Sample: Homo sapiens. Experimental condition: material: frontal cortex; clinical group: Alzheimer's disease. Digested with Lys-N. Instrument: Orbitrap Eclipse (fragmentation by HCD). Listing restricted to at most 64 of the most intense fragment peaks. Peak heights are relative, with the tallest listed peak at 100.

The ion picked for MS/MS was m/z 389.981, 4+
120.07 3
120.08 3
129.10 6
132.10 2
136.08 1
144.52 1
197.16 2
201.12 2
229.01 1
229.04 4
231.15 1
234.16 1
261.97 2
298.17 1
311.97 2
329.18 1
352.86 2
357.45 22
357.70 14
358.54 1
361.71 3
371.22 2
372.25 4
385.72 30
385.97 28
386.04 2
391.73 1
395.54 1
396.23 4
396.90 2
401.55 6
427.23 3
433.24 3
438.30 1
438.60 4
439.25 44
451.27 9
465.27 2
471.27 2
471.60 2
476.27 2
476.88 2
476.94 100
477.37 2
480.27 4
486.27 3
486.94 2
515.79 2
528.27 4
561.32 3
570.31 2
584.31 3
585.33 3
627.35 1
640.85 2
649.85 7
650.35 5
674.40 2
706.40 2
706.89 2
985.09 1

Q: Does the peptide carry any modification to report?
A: Yes. To be listed: carbamidomethylation on C9.

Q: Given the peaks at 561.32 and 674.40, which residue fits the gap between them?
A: The gap amounts to 113.08; the matching residue is leucine or isoleucine (L/I) at residue mass 113.08.

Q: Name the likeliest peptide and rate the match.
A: KLEREARIC(cam)RLL, 0.99

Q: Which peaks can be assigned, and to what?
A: 132.10 y_1; 561.32 y_4; 674.40 y_5; 451.27 y_7++; 515.79 y_8++; 396.23 y_9+++; 439.25 y_10+++; 476.94 y_11+++; 371.22 b_3; 585.33 y_9-NH3++; 649.85 y_10-NH3++; 706.40 y_11-NH3++; 570.31 b_9-NH3++; 385.72 precursor-NH3++++; 528.27 int(LERE); 385.97 precursor-NH3++++ isotope

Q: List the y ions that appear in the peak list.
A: y1, y4, y5, y7, y8, y9, y10 and y11.

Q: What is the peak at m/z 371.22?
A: m/z 371.22 = b_3; the first 3 residues (KLE), charge 1+.

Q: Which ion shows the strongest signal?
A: Identity of m/z 476.94: y_11+++ - the last 11 residues (LEREARICRLL), charge 3+.

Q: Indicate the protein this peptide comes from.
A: Calcium/calmodulin-dependent protein kinase type II subunit beta (CAMK2B, Q13554), residues 57 to 68 (shared; other genes: 3).